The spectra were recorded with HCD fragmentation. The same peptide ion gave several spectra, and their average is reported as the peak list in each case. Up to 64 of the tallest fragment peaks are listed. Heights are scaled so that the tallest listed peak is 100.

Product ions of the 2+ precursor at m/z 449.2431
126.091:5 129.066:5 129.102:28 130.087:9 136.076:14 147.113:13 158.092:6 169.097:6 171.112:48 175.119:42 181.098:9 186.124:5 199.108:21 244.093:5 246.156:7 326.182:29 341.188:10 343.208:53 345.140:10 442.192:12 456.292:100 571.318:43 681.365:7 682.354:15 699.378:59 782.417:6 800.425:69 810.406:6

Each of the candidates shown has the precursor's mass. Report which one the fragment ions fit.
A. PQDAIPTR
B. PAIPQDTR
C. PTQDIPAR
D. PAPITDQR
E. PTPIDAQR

C fits best.

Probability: 99%
Peak labels: 158.092 = y1-NH3; 169.097 = internal PA; 171.112 = a2; 175.119 = y1; 181.098 = b2-H2O; 199.108 = b2; 244.093 = internal QD; 246.156 = y2; 326.182 = y3-NH3; 341.188 = y6-H2O^2; 343.208 = y3; 345.140 = internal TQD; 442.192 = b4; 456.292 = y4; 571.318 = y5; 681.365 = y6-H2O; 682.354 = y6-NH3; 699.378 = y6; 782.417 = y7-H2O; 800.425 = y7